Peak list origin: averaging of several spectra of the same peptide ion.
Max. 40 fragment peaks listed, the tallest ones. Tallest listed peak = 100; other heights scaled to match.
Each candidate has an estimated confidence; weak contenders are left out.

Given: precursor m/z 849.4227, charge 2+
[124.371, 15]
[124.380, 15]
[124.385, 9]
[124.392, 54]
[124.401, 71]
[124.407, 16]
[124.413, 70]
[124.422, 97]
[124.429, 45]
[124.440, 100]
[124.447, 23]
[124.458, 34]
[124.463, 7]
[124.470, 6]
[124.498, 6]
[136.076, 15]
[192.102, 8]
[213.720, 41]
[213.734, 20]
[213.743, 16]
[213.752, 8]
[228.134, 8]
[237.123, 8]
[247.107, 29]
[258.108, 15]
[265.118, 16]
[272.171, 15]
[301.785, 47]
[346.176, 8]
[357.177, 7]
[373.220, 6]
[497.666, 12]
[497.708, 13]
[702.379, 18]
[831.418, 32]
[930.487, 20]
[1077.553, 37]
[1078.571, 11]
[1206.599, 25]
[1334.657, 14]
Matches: {"YTVQEFVESLETPR": "99%"}
Order not shown by the fragments: Y1-T2, S9-E11, P13-R14
Ions assigned: 136.08 (Imm-Y) | 237.12 (a(2)) | 247.11 (b(2)-H2O) | 265.12 (b(2)) | 272.17 (y(2)) | 346.18 (b(3)-H2O) | 357.18 (int(VQE)) | 373.22 (y(3)) | 702.38 (y(6)) | 831.42 (y(7)) | 930.49 (y(8)) | 1077.55 (y(9)) | 1078.57 (y(9) isotope) | 1206.60 (y(10)) | 1334.66 (y(11))

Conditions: Sample origin: Escherichia coli. Dissociation method: HCD.